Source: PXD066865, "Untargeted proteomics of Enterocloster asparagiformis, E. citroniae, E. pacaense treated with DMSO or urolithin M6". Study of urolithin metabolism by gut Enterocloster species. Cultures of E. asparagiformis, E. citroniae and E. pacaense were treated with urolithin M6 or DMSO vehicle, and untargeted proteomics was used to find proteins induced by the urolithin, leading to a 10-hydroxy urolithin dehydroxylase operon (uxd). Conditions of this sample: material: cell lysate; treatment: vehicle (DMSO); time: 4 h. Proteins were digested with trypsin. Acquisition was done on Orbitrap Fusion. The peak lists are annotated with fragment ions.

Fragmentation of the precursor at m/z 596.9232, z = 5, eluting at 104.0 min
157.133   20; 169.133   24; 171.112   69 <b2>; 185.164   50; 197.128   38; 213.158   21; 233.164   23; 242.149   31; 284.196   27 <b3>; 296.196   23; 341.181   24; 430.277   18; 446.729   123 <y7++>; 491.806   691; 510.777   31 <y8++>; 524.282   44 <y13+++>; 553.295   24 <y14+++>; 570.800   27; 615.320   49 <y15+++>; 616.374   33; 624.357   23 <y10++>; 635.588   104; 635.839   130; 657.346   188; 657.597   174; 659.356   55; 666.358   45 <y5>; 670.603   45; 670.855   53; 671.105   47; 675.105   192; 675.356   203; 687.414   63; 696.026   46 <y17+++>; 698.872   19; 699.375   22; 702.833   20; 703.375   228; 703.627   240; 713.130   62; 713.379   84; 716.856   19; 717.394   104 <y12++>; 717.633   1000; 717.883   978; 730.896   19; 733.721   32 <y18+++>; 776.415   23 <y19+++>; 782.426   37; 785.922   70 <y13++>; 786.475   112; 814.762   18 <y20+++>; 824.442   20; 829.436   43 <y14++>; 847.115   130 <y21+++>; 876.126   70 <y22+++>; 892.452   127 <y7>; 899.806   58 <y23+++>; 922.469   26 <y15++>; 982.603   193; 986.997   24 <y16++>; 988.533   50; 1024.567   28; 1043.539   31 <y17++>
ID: IGLASPDKILEWSHGEVKKPETINYR
Conf.: 0.99
Other possibilities: none
Modifications: none; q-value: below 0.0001; Observed mass: 2979.580 Da; Residues whose order the peaks leave open: I1-G2, G15-E16, V17-K18, P20-E21, T22-R26
Probable co-eluting peptide: VIPVVASVALAR/2 at m/z 597.88, with 213.158 (b2); 430.277 (y4); 616.374 (y6); 687.414 (y7); 982.603 (y10)